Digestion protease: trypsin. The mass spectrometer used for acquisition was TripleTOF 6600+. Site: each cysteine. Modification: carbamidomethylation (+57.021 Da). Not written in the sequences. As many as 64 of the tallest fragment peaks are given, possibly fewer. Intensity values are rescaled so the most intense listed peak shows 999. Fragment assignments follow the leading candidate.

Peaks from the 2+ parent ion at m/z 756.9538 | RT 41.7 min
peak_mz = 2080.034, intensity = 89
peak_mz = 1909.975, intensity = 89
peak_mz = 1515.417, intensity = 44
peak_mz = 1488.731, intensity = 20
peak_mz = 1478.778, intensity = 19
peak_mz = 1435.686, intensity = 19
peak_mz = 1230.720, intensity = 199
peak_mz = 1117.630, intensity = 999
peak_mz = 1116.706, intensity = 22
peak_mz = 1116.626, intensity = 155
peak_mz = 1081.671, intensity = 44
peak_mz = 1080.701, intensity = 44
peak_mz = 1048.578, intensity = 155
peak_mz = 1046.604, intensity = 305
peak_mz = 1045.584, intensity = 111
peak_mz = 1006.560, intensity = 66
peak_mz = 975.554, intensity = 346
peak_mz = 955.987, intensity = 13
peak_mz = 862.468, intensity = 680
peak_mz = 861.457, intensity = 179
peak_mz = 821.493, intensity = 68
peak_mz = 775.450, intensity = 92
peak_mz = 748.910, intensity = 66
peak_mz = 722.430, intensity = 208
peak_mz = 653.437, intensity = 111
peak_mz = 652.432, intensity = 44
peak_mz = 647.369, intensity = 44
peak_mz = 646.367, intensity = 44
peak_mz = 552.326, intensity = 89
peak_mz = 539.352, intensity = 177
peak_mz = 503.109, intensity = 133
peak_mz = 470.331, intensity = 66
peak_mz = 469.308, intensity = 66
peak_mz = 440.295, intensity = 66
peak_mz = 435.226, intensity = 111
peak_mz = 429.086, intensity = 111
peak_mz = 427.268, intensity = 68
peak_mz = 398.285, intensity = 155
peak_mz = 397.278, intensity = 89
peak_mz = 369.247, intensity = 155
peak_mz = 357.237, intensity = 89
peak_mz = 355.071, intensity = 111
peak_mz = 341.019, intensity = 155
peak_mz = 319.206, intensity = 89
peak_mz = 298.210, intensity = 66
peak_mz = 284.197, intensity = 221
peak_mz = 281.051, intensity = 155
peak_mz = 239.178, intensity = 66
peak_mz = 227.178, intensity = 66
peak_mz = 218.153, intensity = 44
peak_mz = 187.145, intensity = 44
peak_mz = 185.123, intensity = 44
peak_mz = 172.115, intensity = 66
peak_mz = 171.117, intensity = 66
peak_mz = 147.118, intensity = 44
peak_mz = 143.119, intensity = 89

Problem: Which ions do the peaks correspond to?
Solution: 143.119 is a2, 218.153 is y2, 284.197 is b3, 397.278 is b4, 539.352 is b6, 646.367 is y6, 652.432 is b7, 861.457 is y8, 1045.584 is y10, 1116.626 is y11

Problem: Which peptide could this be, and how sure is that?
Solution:
- VAILAAISQLVDTAK (0.99)

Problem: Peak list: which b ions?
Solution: b3, b4, b6 and b7.

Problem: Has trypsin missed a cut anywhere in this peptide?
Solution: None.

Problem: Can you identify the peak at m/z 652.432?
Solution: m/z 652.432 is labelled b7, which refers to the first 7 residues (VAILAAI), charge 1+.

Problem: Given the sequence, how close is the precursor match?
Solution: Theoretical m/z = 756.9534, thus error = +0.5 ppm.